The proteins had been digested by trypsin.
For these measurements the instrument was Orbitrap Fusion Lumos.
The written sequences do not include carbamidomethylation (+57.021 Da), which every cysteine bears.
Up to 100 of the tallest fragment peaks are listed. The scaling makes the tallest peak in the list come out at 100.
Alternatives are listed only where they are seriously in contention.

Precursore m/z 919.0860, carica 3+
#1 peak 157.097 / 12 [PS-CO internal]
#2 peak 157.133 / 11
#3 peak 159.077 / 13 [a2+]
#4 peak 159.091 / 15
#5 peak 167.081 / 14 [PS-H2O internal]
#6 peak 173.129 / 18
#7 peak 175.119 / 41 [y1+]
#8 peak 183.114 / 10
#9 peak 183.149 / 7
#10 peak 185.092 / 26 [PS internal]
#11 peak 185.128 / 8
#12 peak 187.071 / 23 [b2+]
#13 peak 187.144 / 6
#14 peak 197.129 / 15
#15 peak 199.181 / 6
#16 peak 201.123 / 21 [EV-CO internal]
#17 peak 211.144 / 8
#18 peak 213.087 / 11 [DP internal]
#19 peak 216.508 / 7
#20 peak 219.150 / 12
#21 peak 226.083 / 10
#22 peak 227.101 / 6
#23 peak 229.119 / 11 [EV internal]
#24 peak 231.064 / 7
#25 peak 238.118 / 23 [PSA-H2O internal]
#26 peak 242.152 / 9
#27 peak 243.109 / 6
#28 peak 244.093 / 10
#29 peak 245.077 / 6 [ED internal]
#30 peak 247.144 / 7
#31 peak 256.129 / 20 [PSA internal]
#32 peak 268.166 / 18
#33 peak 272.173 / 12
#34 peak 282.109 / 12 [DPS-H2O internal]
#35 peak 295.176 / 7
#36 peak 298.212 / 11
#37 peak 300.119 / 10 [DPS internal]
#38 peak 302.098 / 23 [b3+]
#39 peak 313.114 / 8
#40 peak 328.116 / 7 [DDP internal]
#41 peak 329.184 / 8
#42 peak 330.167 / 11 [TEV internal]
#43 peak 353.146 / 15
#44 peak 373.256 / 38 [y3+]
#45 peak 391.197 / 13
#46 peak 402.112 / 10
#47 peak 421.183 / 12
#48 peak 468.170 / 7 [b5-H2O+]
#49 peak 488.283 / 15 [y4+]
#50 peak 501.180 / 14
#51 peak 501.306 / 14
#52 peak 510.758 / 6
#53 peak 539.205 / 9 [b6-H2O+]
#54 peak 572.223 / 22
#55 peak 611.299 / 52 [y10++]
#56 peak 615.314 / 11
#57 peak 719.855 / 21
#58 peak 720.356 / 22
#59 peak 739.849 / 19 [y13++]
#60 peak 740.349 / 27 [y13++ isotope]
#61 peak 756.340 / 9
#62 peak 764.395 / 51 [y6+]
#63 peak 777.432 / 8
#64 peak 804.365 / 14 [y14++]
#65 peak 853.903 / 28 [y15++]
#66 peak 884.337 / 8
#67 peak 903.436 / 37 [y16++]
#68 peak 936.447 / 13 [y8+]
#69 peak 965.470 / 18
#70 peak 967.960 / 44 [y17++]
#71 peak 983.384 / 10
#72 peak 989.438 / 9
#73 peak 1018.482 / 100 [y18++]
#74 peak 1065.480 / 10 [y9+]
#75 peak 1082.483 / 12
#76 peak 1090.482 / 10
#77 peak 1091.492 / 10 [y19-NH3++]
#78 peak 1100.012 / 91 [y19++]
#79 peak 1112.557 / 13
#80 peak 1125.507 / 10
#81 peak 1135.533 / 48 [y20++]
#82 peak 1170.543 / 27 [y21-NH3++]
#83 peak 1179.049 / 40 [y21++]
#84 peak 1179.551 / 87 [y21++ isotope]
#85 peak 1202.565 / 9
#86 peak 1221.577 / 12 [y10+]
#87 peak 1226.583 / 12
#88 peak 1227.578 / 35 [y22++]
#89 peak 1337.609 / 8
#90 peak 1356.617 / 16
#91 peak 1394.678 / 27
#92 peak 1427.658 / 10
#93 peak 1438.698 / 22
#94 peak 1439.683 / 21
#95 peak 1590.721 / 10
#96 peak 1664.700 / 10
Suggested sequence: ADDPSAYTEVVEAAN[+0.9840]REGN[+0.9840]FEDVVR
How sure: high
PTMs: deamidation on N15 and deamidation on N19 | Chemical formula: C116H175N31O47 | Explained intensity: 63% | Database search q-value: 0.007 | Observed mass: 2754.236 Da